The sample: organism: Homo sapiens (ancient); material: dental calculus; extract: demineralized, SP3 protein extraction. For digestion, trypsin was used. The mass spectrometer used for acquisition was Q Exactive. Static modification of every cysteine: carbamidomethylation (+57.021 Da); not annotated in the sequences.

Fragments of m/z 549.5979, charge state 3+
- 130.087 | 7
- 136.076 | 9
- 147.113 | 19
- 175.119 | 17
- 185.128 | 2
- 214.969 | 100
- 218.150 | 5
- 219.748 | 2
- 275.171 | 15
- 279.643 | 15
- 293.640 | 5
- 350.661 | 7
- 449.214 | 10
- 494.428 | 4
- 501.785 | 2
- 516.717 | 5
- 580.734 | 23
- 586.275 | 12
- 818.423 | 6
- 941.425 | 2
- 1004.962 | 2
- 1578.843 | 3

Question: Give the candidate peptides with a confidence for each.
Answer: REYHNESDELVGAK
ID confidence: almost certain

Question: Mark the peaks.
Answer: 580.734: b(9)(2+), 147.113: y(1), 275.171: y(3), 586.275: b(4), 449.214: b(3), 136.076: imm. Y, 130.087: y(1)-NH3, 350.661: b(5)(2+), 818.423: y(8), 218.150: y(2), 293.640: b(4)(2+)